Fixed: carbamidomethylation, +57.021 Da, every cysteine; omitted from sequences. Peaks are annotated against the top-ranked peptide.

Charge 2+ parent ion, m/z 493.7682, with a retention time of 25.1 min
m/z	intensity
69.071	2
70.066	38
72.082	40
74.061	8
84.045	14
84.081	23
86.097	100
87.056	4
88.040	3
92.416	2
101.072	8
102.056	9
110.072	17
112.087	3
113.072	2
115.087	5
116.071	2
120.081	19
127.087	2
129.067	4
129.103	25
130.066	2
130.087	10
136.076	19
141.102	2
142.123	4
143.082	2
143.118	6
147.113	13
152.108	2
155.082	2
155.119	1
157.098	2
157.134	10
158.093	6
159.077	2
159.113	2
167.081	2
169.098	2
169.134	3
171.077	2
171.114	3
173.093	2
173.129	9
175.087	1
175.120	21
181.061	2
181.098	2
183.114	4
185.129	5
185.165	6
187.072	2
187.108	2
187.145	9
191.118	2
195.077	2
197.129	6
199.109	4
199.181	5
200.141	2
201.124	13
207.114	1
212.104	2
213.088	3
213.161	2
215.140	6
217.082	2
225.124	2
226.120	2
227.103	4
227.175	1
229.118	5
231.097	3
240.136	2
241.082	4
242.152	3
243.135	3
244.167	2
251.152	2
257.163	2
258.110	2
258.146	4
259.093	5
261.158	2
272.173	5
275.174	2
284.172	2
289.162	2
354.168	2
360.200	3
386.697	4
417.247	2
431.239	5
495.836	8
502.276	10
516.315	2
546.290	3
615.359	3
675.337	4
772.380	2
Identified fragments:
- 175.120: y1 +R
- 289.162: y3 +GG
- 360.200: y4 +A
- 431.239: y5 +A
- 502.276: y6 +A
- 615.359: y7 +L
- 259.093: b2 +EE
- 158.093: y1-NH3
- 241.082: b2-H2O
- 354.168: b3-H2O
- 102.056: a1
- 231.097: a2
- 84.045: immonium E-H2O
- 86.097: immonium L/I
- 112.087: immonium R-NH3
Interpretation: EELLAAAGGR
Probability correct: 99%
Other candidates: -
Modifications: none | Molecular formula: C41H71N13O15 | Calculated monoisotopic mass: 985.5193 Da | Share of listed intensity explained: 30% | From protein: Solute carrier family 3 member 2 (SLC3A2, H0VN31) | Taxon: Cavia porcellus | Measured neutral mass: 985.522 Da | Order taken from the database: none

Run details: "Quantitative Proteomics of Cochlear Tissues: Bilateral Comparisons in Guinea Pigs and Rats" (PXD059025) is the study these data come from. The study's record names Rattus norvegicus and Cavia porcellus. The sample: run type: fraction series; material: cochlea (whole tissue); health: healthy; extract: SDS-PAGE in-gel trypsin digest; fraction: gel slice 3. Digestion protease: trypsin. The instrument was Q Exactive, and the fragmentation method was HCD.